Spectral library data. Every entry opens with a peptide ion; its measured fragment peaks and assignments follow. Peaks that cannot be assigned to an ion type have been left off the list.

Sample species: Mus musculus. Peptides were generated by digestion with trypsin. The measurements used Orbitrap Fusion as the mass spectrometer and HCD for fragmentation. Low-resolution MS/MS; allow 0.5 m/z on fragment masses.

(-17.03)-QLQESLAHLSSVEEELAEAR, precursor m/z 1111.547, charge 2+
157.1 (23.5) "y1-18"
246.1 (17.1) "y2"
353.1 (27.9) "b3"
482.2 (29.4) "b4"
551.2 (27.0) "b5-18"
569.3 (24.7) "b5"
664.4 (30.5) "b6-18"
753.4 (16.7) "b7"
890.5 (43.3) "b8"
891.4 (24.5) "b8 M+1"
935.5 (21.2) "y17(2+)"
946.4 (15.7) "y8"
999.6 (17.5) "y18(2+)"
1003.5 (41.5) "b9"
1004.4 (24.7) "b9 M+1"
1045.6 (17.5) "y9"
1102.8 (44.4) "p-18(2+)"
1132.5 (32.2) "y10"
1219.5 (100.0) "y11"
1220.6 (41.6) "y11 M+1"
1332.7 (54.8) "y12"
1333.7 (24.2) "y12 M+1"
1469.7 (39.0) "y13"
1470.8 (25.1) "y13 M+1"
1540.8 (17.0) "y14"
1541.7 (18.8) "y14 M+1"
Estimated confidence: 99%

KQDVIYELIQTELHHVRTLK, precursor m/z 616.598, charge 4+
129.1 (32.3) "b2(2+) or y1-18"
136.0 (75.1) "immonium Y"
147.1 (27.0) "y1"
240.2 (16.6) "b2-17"
584.3 (33.6) "b5"
672.6 (100.0) "y11-18(2+)"
681.0 (85.8) "y11(2+)"
738.1 (78.4) "y12(2+)"
747.3 (47.6) "b6"
859.5 (33.2) "b7-17 or y14(2+)"
876.5 (69.9) "b7"
940.5 (14.4) "y15(2+)"
989.6 (27.0) "b8"
1114.8 (9.6) "y9-18"
1361.9 (9.9) "y11"
Estimated confidence: 99%

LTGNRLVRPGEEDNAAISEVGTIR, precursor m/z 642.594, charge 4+
157.0 (100.0) "y1-18"
175.1 (14.6) "y1"
389.4 (10.8) "y3"
446.2 (39.0) "y4"
447.2 (10.5) "y4 M+1"
545.2 (40.6) "y5"
597.5 (17.0) "b11(2+)"
719.5 (39.8) "b13(2+)"
761.3 (60.7) "y7"
776.5 (75.9) "b14(2+)"
798.5 (30.2) "b23(3+)"
812.0 (48.6) "b15(2+)"
847.5 (93.5) "b16(2+)"
903.9 (21.9) "b17(2+)"
1007.4 (11.8) "b9"
Estimated confidence: 99%

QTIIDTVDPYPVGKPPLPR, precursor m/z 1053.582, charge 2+
175.1 (16.3) "y1"
230.1 (38.8) "b2"
272.2 (13.0) "y2"
315.1 (13.3) "a3"
325.2 (21.5) "b3-18"
343.2 (37.3) "b3"
438.2 (14.0) "b4-18"
439.4 (18.4) "b4-17"
456.3 (16.2) "b4"
571.2 (16.3) "b5"
579.3 (69.2) "y5"
580.4 (20.4) "y5 M+1"
610.9 (47.6) "y11(2+)"
655.3 (18.5) "b6-17"
753.4 (13.1) "b7-18"
764.6 (21.6) "y7 or b14(2+)"
882.6 (22.3) "y16(2+)"
886.5 (23.0) "b8"
960.6 (36.5) "y9"
1045.0 (100.0) "p-18(2+)"
1220.7 (66.8) "y11"
1335.7 (33.7) "y12"
1336.8 (18.2) "y12 M+1"
1434.8 (14.7) "y13"
Estimated confidence: 99%

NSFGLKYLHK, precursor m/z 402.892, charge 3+
129.1 (100.0) "y1-18"
136.1 (24.1) "immonium Y"
147.1 (25.5) "y1"
266.2 (21.8) "y2-18"
284.1 (40.5) "y2"
379.2 (12.6) "y3-18"
397.3 (12.0) "y3"
429.8 (45.2) "y7(2+)"
503.3 (15.3) "y8(2+)"
560.4 (37.8) "y4"
688.3 (14.1) "y5"
858.6 (10.2) "y7"
Estimated confidence: 99%